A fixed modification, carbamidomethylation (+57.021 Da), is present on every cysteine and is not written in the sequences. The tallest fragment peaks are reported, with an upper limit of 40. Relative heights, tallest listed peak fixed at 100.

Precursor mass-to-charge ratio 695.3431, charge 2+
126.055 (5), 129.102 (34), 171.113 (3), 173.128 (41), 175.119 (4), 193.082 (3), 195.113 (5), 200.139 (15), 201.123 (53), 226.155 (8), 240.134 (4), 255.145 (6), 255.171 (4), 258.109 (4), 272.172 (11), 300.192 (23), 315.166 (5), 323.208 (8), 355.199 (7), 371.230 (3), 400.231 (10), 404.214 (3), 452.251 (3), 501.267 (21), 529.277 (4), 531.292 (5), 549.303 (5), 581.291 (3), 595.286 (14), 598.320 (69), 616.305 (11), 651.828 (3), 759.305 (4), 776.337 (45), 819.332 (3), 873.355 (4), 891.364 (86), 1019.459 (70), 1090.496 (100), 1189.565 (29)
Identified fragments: y1+ at 175.12; y2+ at 272.17; y3+ at 400.23; y4+ at 529.28; y5+ at 616.31; y6+ at 776.34; y7+ at 891.36; y8+ at 1019.46; y9+ at 1090.50; y10+ at 1189.57; y10++ at 595.29; y11++ at 651.83; b2+ at 201.12; b3+ at 300.19; b4+ at 371.23; y2-NH3+ at 255.15; y6-NH3+ at 759.31; y7-H2O+ at 873.36; a2+ at 173.13; int. VA at 171.11; int. AK at 200.14; int. EQ at 258.11; int. AKD at 315.17
Peptide call: SLVAKDCSEQPR
How sure: very strong, 99%
Modified residues: only the fixed ones | Molecular formula: C56H96N18O21S | Share of listed intensity explained: 74% | Cleavages seen: 11 of 11 | Neutral mass: 1388.672 Da | Termini: one end was not made by the enzyme | Residues the ladder does not order: none

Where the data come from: Material from Caenorhabditis elegans was analysed. Meiotic nuclei isolated from young adults; anti-HA immunoprecipitation of SYP-4::HA, SDS-PAGE, in-gel trypsin or chymotrypsin digestion; nanoLC C18 (HSS T3) coupled to Orbitrap Fusion Lumos, positive mode, data-dependent MS/MS; Mascot search with phospho (STY). Proteins were digested with chymotrypsin.